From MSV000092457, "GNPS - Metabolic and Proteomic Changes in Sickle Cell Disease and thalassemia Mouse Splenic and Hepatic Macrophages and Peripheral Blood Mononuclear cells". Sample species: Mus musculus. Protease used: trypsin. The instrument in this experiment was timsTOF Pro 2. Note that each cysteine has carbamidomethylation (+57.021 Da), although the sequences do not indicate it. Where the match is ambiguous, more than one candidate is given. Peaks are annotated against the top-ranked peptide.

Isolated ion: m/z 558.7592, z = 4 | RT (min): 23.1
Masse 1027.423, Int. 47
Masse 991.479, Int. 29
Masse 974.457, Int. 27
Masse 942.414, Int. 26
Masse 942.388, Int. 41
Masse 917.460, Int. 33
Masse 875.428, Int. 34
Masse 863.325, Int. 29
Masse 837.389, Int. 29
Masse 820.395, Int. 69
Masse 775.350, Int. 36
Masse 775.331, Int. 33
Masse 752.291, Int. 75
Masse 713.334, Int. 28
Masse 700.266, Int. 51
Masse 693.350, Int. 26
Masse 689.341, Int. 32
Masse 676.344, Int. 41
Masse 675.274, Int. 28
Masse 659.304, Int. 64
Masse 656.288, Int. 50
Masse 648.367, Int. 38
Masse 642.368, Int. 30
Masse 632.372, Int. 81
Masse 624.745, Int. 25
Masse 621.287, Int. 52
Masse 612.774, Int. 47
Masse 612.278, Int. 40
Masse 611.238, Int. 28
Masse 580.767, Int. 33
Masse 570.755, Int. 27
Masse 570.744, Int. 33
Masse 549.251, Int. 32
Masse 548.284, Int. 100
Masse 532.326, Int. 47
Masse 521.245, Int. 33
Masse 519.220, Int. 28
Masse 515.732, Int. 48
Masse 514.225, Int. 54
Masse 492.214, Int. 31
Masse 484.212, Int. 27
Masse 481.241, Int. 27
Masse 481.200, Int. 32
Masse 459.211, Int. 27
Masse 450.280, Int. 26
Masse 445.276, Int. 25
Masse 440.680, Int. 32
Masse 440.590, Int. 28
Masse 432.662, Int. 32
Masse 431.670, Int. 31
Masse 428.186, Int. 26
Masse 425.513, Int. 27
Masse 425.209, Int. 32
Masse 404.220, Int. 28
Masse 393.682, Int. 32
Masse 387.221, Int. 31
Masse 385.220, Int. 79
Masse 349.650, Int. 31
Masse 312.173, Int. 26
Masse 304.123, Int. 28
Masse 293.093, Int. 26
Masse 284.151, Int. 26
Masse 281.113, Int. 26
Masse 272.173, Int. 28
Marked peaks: 385.220 y3 +VE[Dehydrated]R, 548.284 y4 +Y, 676.344 y5 +Q, 991.479 y8 +SLD, 1027.423 b9, 514.225 b9^2, 570.755 b10^2 +I, 621.287 b11^2 +T, 659.304 y5-NH3, 974.457 y8-NH3, 612.278 b11-H2O^2, 612.774 b11-NH3^2, 656.288 b12-NH3^2
Proposed peptide: FQSSHHSTDITSLDQYVE[Dehydrated]R
Chance of being right: 40%